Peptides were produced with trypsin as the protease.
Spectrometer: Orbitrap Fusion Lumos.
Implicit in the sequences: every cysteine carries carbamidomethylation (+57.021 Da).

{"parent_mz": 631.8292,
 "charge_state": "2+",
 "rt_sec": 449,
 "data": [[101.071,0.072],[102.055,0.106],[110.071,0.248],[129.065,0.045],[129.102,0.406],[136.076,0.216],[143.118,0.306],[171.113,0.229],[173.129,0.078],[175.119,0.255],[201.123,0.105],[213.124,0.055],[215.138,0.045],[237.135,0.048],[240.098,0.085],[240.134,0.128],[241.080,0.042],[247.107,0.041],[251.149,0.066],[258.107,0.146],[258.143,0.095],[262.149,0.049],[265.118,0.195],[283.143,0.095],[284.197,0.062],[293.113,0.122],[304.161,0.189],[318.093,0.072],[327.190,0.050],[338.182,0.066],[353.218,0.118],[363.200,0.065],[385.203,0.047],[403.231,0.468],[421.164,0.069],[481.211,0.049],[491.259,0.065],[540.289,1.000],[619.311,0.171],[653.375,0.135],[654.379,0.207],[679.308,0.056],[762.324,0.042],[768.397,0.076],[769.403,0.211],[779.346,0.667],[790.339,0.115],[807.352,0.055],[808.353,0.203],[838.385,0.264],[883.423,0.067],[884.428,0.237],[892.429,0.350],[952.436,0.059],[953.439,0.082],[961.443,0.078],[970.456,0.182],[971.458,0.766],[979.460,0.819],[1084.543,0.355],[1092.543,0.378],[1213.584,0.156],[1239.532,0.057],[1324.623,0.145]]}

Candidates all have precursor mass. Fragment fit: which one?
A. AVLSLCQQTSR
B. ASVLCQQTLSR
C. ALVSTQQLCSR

Result: A, AVLSLCQQTSR.

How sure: confident
Annotated peaks:
* 101.071 = imm. Q
* 143.118 = a2+
* 171.113 = b2+
* 175.119 = y1+
* 262.149 = y2+
* 284.197 = b3+
* 353.218 = b4-H2O+
* 363.200 = y3+
* 491.259 = y4+
* 619.311 = y5+
* 762.324 = y6-NH3+
* 779.346 = y6+
* 892.429 = y7+
* 961.443 = y8-H2O+
* 979.460 = y8+
* 1092.543 = y9+